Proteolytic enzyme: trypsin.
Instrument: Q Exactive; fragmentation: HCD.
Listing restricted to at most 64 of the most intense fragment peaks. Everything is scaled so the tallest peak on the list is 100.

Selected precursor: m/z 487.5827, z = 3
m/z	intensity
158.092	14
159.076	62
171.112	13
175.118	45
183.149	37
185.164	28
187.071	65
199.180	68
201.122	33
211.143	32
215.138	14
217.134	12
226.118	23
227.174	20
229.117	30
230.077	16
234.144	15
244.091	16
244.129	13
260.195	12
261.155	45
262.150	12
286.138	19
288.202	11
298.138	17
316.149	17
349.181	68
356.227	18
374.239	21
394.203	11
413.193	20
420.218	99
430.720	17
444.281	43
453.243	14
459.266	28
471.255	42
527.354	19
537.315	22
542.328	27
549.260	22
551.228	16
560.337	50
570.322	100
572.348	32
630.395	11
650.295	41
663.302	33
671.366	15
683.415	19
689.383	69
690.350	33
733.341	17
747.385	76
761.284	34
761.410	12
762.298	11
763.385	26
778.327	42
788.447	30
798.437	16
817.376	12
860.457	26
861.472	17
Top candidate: KGGIDVIDNEASSR
Reliability: high
Theoretical neutral mass: 1459.7267 Da
Share of listed intensity explained: 31%
Observed mass: 1459.726 Da
Order taken from the database: K1-I4
Identified fragments:
158.09 → y1-NH3
175.12 → y1
226.12 → b3-NH3
262.15 → y2
286.14 → int(GID)
349.18 → y3
356.23 → b4
420.22 → y4
453.24 → b5-H2O
471.26 → b5
542.33 → a6
549.26 → y5
570.32 → b6
663.30 → y6
778.33 → y7
798.44 → b8